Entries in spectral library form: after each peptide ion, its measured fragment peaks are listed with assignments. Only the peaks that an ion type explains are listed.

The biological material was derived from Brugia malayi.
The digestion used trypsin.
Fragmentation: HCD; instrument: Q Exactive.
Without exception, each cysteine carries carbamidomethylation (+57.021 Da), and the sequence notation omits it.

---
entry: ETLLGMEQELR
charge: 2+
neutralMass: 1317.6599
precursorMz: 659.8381
peakList:
  102.055: 78  # a1
  104.053: 76  # imm. M
  158.092: 84  # y1-NH3
  175.118: 234  # y1
  187.144: 95  # internal TL-CO
  203.102: 94  # a2
  213.086: 511  # b2-H2O
  215.138: 76  # internal TL
  231.097: 132  # b2
  240.097: 93  # internal EQ-H2O
  258.107: 74  # internal EQ
  288.202: 170  # y2
  326.170: 319  # b3-H2O
  344.180: 134  # b3
  496.275: 69  # b5-H2O
  545.302: 132  # y4
  674.344: 174  # y5
  805.385: 138  # y6
  862.406: 999  # y7
  975.490: 308  # y8
  1088.574: 72  # y9
Confidence in the match: confident, 99%

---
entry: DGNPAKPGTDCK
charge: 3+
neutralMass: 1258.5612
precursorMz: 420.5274
peakList:
  129.102: 999  # y1-H2O
  130.086: 168  # y1-NH3
  133.043: 59  # imm. C(cam)
  145.061: 153  # a2
  147.113: 164  # y1
  173.056: 155  # b2
  289.133: 65  # y2-H2O
  307.143: 366  # y2
  371.156: 150  # internal PGTD
  487.243: 205  # y9^2
  580.239: 68  # y5
  677.292: 427  # y6
Confidence in the match: confident, 99%

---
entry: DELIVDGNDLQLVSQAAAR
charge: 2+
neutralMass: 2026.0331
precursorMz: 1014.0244
peakList:
  102.055: 53  # imm. E
  158.092: 54  # y1-NH3
  175.119: 132  # y1
  216.097: 52  # internal SQ
  217.081: 424  # a2
  242.149: 48  # internal LQ
  245.076: 999  # b2
  246.156: 74  # y2
  287.098: 57  # internal DGN
  287.134: 49  # internal SQA
  317.192: 83  # y3
  330.165: 89  # a3
  358.160: 571  # b3
  388.229: 78  # y4
  471.243: 182  # b4
  516.288: 61  # y5
  603.319: 430  # y6
  702.388: 172  # y7
  815.472: 166  # y8
  943.528: 98  # y9
  1056.615: 91  # y10
  1171.644: 61  # y11
  1342.710: 113  # y13
  1457.730: 150  # y14
  1556.796: 142  # y15
Confidence in the match: confident, 99%

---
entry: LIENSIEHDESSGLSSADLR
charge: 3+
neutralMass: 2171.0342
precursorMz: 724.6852
peakList:
  102.055: 130  # imm. E
  110.071: 426  # imm. H
  158.092: 119  # y1-NH3
  173.128: 84  # internal SI-CO
  175.119: 324  # y1
  199.180: 999  # a2
  201.123: 147  # internal SI
  226.082: 93  # internal EN-H2O
  227.175: 269  # b2
  244.092: 90  # internal EN
  249.098: 111  # internal EH-H2O
  253.093: 157  # internal HD
  267.108: 95  # internal EH
  271.176: 81  # y2-NH3
  288.202: 932  # y2
  364.124: 130  # internal EHD-H2O
  382.135: 78  # internal EHD
  561.298: 182  # y5
  648.329: 434  # y6
  761.415: 82  # y7
  818.436: 149  # y8
  905.469: 130  # y9
  908.918: 83  # y17^2
  909.420: 110  # y17^2+i
  964.436: 108  # y18-H2O^2
  964.934: 152  # y18-NH3^2
  973.439: 384  # y18^2
  992.500: 97  # y10
  1236.567: 88  # y12
Confidence in the match: confident, 99%